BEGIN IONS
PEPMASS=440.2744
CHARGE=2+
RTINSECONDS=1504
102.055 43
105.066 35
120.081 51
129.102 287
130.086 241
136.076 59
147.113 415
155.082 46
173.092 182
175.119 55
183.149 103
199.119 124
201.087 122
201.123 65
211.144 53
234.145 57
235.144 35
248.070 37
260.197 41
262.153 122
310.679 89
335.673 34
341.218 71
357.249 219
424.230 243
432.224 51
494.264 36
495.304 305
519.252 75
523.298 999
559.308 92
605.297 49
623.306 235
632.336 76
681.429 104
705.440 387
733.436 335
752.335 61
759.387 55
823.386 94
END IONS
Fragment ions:
ion	m/z
y1	147.113
y2	260.197
y3	357.249
y6	681.429
y6²⁺	341.218
b1	199.119
b3	424.230
b4	523.298
b4²⁺	262.153
b5²⁺	310.679
b6	733.436
y1-H2O	129.102
y1-NH3	130.086
a4	495.304
a6	705.440
internal PI-CO	183.149
internal PI	211.144
Best hit: (ac)-RPQVPIK, probability 85%
Chemical formula: C40H70N12O10 | Calculated mass: 878.5338 Da | Mass error: +0.5 ppm | Matched intensity: 72% | Bond coverage: 5 of 6 | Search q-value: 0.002 | Neutral mass: 878.534 Da | Stretches of unproven order: P2-Q3

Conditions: The sample: run type: standard; material: synthetic tryptic peptide pool. The spectra come from Orbitrap Fusion ETD, and fragmentation was by HCD. The sample consists of synthetic peptides.